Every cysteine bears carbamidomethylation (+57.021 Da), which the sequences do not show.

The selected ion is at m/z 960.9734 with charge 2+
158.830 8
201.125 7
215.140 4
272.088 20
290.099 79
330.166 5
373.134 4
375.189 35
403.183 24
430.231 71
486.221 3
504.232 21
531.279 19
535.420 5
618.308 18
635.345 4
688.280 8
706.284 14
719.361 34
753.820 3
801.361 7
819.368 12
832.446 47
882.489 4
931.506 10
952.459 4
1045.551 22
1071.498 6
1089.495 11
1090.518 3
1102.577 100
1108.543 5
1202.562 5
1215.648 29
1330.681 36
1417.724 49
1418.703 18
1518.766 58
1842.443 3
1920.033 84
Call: SSDITSDLGNVLTSTPN[+0.9840]AK 0.90
Formula: C79H133N21O34 | Monoisotopic mass: 1919.9324 Da | Intensity explained: 84% | Bond coverage: 13 of 18 | Neutral mass: 1919.932 Da
Peak assignments: 1102.577 y11, 290.099 b3, 430.231 y4, 1518.766 y15, 1417.724 y14, 832.446 y8, 1330.681 y13, 375.189 a4, 719.361 y7, 1215.648 y12, 403.183 b4, 1045.551 y10, 504.232 b5, 272.088 b3-H2O, 531.279 y5, 618.308 y6, 706.284 b7, 819.368 b8, 1089.495 b11, 931.506 y9, 688.280 b7-H2O, 801.361 b8-H2O, 201.125 y2-NH3, 1071.498 b11-H2O, 330.166 int(DIT), 215.140 int(IT), 952.459 parent-NH3²⁺, 486.221 b5-H2O

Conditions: The sample derives from Homo sapiens. Recorded for this sample: strain: HCT116; material: cells; treatment: DSP crosslinking; extract: immunoprecipitation, on-bead tryptic digest. The peptides come from proteins digested with trypsin. Data were collected on Q Exactive Plus. The peak lists were processed by MaxQuant, which moves fragments of known charge to their 1+ m/z.